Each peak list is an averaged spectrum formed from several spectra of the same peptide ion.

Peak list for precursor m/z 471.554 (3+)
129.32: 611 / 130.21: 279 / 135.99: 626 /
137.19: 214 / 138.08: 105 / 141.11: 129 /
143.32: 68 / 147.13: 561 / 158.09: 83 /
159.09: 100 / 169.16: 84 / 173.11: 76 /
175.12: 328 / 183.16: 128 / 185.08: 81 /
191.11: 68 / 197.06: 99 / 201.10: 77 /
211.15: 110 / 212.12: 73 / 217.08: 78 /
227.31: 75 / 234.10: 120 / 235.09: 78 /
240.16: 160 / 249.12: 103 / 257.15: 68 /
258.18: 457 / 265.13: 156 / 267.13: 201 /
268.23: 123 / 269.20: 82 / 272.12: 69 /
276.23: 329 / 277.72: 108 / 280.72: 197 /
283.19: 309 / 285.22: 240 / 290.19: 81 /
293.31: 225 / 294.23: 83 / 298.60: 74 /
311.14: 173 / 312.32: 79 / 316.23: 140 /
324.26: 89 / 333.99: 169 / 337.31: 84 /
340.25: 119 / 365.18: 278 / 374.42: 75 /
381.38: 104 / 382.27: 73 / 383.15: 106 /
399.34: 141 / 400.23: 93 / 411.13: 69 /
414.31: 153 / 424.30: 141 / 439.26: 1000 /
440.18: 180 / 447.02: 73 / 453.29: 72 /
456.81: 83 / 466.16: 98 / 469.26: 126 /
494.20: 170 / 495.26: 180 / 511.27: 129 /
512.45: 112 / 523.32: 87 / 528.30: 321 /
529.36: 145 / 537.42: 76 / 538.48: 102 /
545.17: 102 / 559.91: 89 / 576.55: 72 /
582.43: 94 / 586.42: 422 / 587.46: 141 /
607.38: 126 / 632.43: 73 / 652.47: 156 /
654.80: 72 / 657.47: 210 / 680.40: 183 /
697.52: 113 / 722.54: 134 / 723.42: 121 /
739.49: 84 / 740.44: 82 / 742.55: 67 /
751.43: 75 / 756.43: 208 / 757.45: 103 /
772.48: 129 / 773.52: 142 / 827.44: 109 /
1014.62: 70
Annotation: imm Y at 135.99 | y1 at 147.13 | y2-H2O at 258.18 | y2 at 276.23 | b3 at 399.34 | b7++ at 414.31 | y3 at 439.26 | y3 13C at 440.18 | b4-NH3 at 511.27 | b4 at 528.30 | b4 13C at 529.36 | y9++ at 576.55 | y4 at 586.42 | y4 13C at 587.46 | y5 at 657.47 | b6 at 756.43 | b6 13C at 757.45 | y6 at 772.48 | b7 at 827.44 | y8 at 1014.62
Ranked matches:
* NFHELDAFYEK: confident, 99%
Modified residues: none; Theoretical neutral mass: 1411.6408 Da; Explained intensity: 35%; Cleavages seen: 9 of 10; Order not shown by the fragments: N1-F2

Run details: Source organism: Zea mays. Fragmentation mode: HCD. Fragment tolerance: 0.5 m/z.